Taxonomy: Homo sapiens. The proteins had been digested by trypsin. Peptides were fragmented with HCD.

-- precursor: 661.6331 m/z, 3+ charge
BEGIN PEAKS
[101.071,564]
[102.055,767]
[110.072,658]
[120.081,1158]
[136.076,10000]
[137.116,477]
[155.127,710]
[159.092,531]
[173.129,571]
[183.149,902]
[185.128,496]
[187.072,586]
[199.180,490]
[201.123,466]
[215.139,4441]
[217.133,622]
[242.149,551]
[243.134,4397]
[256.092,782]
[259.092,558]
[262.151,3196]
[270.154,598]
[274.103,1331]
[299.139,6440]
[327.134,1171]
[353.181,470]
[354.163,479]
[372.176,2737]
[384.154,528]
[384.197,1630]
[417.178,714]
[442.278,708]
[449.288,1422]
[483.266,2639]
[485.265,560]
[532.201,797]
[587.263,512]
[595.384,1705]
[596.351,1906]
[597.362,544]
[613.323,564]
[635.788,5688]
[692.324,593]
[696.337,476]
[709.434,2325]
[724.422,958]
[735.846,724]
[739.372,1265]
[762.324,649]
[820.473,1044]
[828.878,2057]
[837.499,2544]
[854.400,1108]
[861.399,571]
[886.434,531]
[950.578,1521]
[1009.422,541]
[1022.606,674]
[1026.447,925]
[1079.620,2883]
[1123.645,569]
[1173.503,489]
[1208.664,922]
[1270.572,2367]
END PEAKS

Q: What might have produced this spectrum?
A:
* YYGESLPFGDN(+0.98)SFKDSR, probability 99%

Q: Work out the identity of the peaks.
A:
imm(Y)	136.076
a2	299.139
y11++	635.788
y2	262.151
y11	1270.572
y15++	828.878
int GES	274.103
y6	739.372
b2	327.134
imm(F)	120.081
y7	854.400
y9	1026.447
int PFGDN(+0.98)	532.201
int GES-H2O	256.092
imm(E)	102.055
y13++	735.846
int PFGD	417.178
y12++	692.324
int GE	187.072
int SL-CO	173.129
y9-NH3	1009.422
b3	384.154
y10++	587.263
int SL	201.123

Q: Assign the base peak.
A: m/z 136.076 represents imm(Y), namely the immonium ion of tyrosine.

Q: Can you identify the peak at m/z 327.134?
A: mz=327.134; ion=b2; description=the first 2 residues (YY), charge 1+

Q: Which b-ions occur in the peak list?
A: b2 and b3.

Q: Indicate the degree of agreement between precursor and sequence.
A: Since the calculated m/z is 661.6304, the error works out to +4.1 ppm.